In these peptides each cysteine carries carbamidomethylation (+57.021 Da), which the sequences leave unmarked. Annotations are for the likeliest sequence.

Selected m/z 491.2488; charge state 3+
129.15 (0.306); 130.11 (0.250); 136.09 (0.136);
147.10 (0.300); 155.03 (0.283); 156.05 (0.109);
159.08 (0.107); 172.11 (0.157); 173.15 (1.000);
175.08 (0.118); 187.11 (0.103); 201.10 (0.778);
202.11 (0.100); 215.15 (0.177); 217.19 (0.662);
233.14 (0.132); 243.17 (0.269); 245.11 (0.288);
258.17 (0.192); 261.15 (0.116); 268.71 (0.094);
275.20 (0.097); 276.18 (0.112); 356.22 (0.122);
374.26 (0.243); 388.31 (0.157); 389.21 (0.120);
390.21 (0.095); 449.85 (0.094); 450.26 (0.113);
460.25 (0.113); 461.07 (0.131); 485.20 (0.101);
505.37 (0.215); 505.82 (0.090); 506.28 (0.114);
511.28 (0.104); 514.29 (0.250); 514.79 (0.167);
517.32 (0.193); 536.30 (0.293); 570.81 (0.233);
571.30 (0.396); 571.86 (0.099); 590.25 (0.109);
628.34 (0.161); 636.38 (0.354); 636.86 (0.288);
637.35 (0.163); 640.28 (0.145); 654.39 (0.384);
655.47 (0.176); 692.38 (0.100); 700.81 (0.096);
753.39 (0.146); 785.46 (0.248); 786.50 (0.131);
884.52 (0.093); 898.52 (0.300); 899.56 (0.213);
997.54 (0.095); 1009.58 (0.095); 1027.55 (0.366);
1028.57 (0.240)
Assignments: 129.15 y1-H2O, 147.10 y1, 173.15 a2, 201.10 b2, 258.17 y2-NH3, 275.20 y2, 388.31 y3, 449.85 y7(2+), 514.29 y8(2+), 517.32 y4, 571.30 y9(2+), 636.38 y10(2+), 654.39 y5, 655.47 y5 iso1, 700.81 y11(2+), 785.46 y6, 786.50 y6 iso1, 898.52 y7, 899.56 y7 iso1, 1027.55 y8, 1028.57 y8 iso1
Top hit: AEMLELMHELQK
Chance of being right: 0.99
Monoisotopic mass: 1470.7211 Da
Intensity explained: 47%
Species: Nitrosopumilus maritimus
Order taken from the database: none

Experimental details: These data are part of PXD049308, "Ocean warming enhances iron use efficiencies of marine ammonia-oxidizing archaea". The sample under study is from Nitrosopumilus maritimus SCM1. Sample conditions: strain: SCM1; material: whole cells; medium: trace metal clean medium with 1 mM ammonia. Enzyme used for proteolysis: trypsin. Instrument of acquisition: Orbitrap Fusion. Fragment tolerance: 0.5 m/z.